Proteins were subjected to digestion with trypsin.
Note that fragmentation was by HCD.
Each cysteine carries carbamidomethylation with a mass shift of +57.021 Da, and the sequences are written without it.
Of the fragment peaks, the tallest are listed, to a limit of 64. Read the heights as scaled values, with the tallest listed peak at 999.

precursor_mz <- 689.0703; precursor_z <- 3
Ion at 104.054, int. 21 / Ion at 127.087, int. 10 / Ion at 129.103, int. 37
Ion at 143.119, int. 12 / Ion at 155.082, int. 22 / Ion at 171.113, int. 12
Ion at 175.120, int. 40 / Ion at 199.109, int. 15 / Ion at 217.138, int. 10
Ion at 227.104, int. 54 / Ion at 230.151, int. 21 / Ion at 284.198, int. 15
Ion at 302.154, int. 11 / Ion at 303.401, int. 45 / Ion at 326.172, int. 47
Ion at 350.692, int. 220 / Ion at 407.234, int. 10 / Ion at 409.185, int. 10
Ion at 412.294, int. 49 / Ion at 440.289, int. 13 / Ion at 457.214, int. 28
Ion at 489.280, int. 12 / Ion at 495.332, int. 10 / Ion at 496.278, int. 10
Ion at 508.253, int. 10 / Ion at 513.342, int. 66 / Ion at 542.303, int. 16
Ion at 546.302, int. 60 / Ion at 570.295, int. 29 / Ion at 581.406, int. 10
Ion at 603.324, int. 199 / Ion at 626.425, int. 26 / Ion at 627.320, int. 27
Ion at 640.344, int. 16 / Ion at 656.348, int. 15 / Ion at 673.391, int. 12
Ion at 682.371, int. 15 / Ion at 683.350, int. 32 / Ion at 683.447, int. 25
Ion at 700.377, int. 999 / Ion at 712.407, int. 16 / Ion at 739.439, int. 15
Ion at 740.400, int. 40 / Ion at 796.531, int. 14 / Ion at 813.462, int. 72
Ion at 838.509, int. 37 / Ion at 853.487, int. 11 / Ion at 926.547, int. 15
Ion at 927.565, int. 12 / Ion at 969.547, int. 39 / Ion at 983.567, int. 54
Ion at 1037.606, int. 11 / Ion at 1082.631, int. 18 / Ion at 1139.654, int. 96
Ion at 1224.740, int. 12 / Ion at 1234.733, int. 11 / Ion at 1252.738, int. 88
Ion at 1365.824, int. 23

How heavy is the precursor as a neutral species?
Neutral mass: 2064.189 Da; formula: (m/z − 1.00728) × 3.

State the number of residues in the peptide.
It contains 21 residues.

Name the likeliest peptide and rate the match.
TKLGLPEVMLGLLPGGGGTVR 99%

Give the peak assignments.
- y1 +R, 175.120
- y5, 489.280
- y6 +G, 546.302
- y7 +G, 603.324
- y8 +P, 700.377
- y8++, 350.692
- y9 +L, 813.462
- y9++, 407.234
- y10 +L, 926.547
- y11 +G, 983.567
- b2 +TK, 230.151
- b5 +LGL, 513.342
- b7 +PE, 739.439
- b8 +V, 838.509
- b9 +M, 969.547
- b10 +L, 1082.631
- b11 +G, 1139.654
- b12 +L, 1252.738
- b13 +L, 1365.824
- y8-H2O, 682.371
- y8-NH3, 683.350
- b5-H2O, 495.332
- b12-H2O, 1234.733
- a12, 1224.740
- int(PG-CO), 127.087
- int(LG-CO), 143.119
- int(PG), 155.082
- int(LG), 171.113
- int(PE-CO), 199.109
- int(PE), 227.104
- int(LGL), 284.198
- int(MLG), 302.154
- int(PEV), 326.172
- int(KLGL), 412.294
- int(PEVM), 457.214
- int(PEVML), 570.295
- int(PEVMLG), 627.320
- imm. M, 104.054

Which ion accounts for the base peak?
The m/z 700.377 peak is y8, meaning the last 8 residues (PGGGGTVR), charge 1+.

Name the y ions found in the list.
y1, y5, y6, y7, y8, y9, y10 and y11.

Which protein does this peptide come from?
Trifunctional enzyme subunit alpha, mitochondrial (Mtpalpha, Q9V397), residues 178 to 198.